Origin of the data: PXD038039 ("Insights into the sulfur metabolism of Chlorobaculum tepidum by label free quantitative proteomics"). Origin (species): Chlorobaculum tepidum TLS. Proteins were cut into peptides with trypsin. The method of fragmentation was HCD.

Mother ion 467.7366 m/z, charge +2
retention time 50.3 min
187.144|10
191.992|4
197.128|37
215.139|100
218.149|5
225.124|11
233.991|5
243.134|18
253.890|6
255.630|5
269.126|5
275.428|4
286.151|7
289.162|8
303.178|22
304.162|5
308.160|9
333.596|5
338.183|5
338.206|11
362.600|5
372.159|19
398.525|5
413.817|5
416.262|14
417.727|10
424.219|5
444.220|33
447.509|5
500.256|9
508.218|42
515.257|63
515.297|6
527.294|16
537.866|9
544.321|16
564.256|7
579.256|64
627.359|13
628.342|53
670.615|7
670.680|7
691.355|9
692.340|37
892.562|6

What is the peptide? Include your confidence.
EILAGM[Oxidation]ER (confidence 99%)

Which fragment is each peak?
304.162 (y2), 508.218 (y4), 579.256 (y5), 692.340 (y6), 243.134 (b2), 286.151 (y2-H2O), 444.220 (y4-CH4SO), 515.257 (y5-CH4SO), 628.342 (y6-CH4SO), 225.124 (b2-H2O), 338.206 (b3-H2O), 215.139 (a2)

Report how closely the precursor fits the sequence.
The theoretical m/z is 467.7368, which gives an error of -0.3 ppm.

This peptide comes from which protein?
DNA mismatch repair protein MutS (mutS, Q8KCC0), residues 807 to 814.